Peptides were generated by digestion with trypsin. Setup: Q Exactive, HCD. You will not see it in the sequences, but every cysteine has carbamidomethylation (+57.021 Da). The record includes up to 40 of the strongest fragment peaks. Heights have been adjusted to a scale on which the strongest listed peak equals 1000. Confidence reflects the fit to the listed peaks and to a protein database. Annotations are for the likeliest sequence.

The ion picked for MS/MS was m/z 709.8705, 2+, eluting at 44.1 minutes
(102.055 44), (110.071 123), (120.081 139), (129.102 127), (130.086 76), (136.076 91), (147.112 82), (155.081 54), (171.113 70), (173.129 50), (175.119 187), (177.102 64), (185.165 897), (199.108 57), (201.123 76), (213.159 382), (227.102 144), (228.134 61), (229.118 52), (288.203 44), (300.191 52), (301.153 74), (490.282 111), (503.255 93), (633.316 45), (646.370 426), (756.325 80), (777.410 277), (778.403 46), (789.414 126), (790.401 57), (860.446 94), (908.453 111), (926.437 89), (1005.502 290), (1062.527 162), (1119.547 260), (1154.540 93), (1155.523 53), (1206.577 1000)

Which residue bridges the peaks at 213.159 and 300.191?
Subtraction gives 87.032, which matches the residue mass of serine (S) (87.032).

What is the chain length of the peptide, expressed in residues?
The peptide is 14 residues long.

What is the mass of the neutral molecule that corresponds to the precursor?
A neutral mass of 1417.726 Da follows from (m/z − 1.00728) × 2.

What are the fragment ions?
y1 at 175.119, y2 at 288.203, y4 at 490.282, y6 at 646.370, y7 at 777.410, y8 at 908.453, y9 at 1005.502, y9++ at 503.255, y10 at 1062.527, y11 at 1119.547, y12 at 1206.577, b2 at 213.159, b3 at 300.191, a2 at 185.165, internal GP at 155.081, internal VA at 171.113, internal IS-CO at 173.129, internal IS at 201.123, internal GVA at 228.134

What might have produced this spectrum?
- VISGGPMMGVAMLR - secure, 99%